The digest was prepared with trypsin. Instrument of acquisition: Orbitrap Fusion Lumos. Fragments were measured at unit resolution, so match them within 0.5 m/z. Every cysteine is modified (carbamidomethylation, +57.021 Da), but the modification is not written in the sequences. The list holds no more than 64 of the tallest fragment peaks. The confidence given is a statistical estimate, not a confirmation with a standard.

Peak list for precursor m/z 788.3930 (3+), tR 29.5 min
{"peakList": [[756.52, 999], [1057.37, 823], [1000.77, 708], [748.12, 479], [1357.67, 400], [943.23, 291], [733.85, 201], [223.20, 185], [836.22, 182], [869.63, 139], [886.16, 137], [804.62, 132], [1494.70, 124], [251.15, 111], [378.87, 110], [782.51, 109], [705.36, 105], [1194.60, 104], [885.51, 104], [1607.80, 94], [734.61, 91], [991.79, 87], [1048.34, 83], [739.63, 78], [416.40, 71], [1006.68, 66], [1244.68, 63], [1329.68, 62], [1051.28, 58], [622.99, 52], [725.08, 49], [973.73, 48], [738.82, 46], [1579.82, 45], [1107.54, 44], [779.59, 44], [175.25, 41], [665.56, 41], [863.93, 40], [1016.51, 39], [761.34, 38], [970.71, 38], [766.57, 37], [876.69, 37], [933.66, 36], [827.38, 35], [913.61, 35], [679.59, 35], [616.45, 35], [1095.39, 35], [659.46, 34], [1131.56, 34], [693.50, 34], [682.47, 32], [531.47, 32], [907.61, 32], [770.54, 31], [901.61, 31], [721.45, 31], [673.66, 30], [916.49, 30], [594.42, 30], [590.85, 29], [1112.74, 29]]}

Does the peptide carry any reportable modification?
No modification to report.

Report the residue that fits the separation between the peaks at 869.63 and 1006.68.
Gap 137.05: histidine (H), residue mass 137.06.

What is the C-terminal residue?
Arginine [R].

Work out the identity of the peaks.
175.25 [y1+], 223.20 [a2+], 251.15 [b2+], 378.87 [y6++], 416.40 [y3+], 531.47 [y4+], 594.42 [b5+], 659.46 [y5+], 679.59 [b11++], 693.50 [b6+], 705.36 [y17+++], 748.12 [b12++], 756.52 [y6+], 782.51 [precursor-H2O+++], 804.62 [b13++], 836.22 [y13++], 869.63 [y7+], 876.69 [y14-H2O++], 885.51 [y14++], 943.23 [y15++], 991.79 [y16-H2O++], 1000.77 [y16++], 1006.68 [y8+], 1048.34 [y17-H2O++], 1057.37 [y17++], 1095.39 [b18++], 1194.60 [b10+], 1357.67 [b11+], 1494.70 [b12+], 1607.80 [b13+]

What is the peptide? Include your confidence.
1. SYLDDVSEREYHIPQDIKR, 99%

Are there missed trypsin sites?
2, on the C-terminal side of R9 and K18.

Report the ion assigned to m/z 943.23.
You are looking at y15++ at m/z 943.23, which corresponds to the last 15 residues (DVSEREYHIPQDIKR), charge 2+.

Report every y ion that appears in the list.
y1, y3, y4, y5, y6, y7, y8, y13, y14, y15, y16 and y17.

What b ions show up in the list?
b2, b5, b6, b10, b11, b12, b13 and b18.